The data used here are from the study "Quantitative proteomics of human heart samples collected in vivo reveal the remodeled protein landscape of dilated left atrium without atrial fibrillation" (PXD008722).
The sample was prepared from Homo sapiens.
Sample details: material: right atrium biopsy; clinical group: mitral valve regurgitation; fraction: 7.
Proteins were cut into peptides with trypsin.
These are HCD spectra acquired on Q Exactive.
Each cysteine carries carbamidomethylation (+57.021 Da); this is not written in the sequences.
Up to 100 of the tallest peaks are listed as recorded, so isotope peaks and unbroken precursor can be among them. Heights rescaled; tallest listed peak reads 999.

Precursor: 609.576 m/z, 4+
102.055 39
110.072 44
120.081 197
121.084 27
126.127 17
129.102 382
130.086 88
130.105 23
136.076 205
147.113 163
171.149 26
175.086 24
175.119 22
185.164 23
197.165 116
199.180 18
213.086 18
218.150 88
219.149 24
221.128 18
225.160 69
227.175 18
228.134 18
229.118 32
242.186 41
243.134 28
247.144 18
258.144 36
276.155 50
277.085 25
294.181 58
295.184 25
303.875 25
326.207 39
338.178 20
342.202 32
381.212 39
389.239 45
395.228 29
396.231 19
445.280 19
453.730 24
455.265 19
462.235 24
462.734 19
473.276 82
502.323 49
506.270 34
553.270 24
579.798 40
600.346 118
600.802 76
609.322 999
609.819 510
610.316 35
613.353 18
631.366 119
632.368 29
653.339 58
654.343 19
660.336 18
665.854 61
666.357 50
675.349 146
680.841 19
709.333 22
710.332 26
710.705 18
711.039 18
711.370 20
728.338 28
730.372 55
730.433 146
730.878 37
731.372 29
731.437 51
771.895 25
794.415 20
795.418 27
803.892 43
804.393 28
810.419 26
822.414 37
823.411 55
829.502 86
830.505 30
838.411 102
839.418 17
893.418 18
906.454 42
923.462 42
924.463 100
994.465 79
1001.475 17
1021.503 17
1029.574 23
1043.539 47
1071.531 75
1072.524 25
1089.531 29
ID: LKATMDAGKLVSDEM(+15.99)VVELIEK [99%]
Formula: C105H183N25O36S2 | Theoretical neutral mass: 2434.2699 Da | Share of listed intensity explained: 29% | Source protein: Adenylate kinase 2, mitochondrial (AK2, P54819) | Taxon: Homo sapiens | Observed mass: 2434.275 Da | Order not fixed by the main ion series: L1-K2, A3-D6, A7-L10, V11-D13
Labelled peaks:
| m/z | ion |
|---|---|
| 147.113 | y1 +K |
| 276.155 | y2 +E |
| 389.239 | y3 +I |
| 502.323 | y4 +L |
| 631.366 | y5 +E |
| 730.433 | y6 +V |
| 829.502 | y7 +V |
| 242.186 | b2 +LK |
| 660.336 | b6 |
| 1029.574 | b10 |
| 665.854 | b13^2+ +VSD |
| 730.372 | b14^2+ +E |
| 803.892 | b15^2+ +M(+15.99) |
| 129.102 | y1-18 |
| 130.086 | y1-17 |
| 258.144 | y2-18 |
| 613.353 | y5-18 |
| 225.160 | b2-17 |
| 342.202 | internal VEL |
| 102.055 | E immonium |
| 130.105 | y1-18 iso1 |
| 632.368 | y5 iso1 |
| 666.357 | b13^2+ iso1 |
| 730.878 | b14^2+ iso1 |
| 731.437 | y6 iso1 |
| 804.393 | b15^2+ iso1 |
| 830.505 | y7 iso1 |